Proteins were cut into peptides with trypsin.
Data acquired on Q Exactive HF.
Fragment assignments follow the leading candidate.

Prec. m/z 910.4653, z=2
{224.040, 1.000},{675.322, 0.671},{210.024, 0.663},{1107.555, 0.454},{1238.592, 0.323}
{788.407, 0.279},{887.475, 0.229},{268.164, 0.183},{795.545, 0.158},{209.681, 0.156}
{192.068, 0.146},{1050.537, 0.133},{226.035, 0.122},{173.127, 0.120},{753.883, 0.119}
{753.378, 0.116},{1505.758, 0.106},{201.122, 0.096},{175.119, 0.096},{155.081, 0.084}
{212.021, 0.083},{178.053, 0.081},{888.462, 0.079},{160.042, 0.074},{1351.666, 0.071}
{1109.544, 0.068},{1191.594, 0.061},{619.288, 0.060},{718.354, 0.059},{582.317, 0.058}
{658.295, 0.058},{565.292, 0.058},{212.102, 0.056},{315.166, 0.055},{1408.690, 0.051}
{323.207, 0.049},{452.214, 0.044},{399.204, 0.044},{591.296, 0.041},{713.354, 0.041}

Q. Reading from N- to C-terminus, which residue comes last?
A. R = arginine.

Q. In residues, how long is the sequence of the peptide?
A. The peptide has 17 residues.

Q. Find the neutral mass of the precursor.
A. First m/z − 1.00728, then × 2: 1818.916 Da.

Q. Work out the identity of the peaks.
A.
ion	m/z
y1 +R	175.12
y6	675.32
y7 +L	788.41
y8 +V	887.48
y9 +Y	1050.54
y10 +G	1107.56
y11 +M	1238.59
y12 +L	1351.67
y13 +G	1408.69
y14 +P	1505.76
y14^2	753.38
b2 +SL	201.12
b3 +N	315.17
b6 +PGL	582.32
b7 +M	713.35
y6-NH3	658.30
b5-NH3	452.21
b6-NH3	565.29
a2	173.13
internal PG	155.08
internal NP	212.10
internal PGL	268.16
internal PGLM	399.20
internal PGLMGY	619.29
y14^2 iso1	753.88

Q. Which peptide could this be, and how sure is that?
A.
  SLNPGLMGYVLPGSQMR (prob. 99%)

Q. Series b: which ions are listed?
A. b2, b3, b6 and b7.

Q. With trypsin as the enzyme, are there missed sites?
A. None present.

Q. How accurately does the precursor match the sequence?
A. Taking 910.4633 as the calculated m/z, the error equals +2.2 ppm.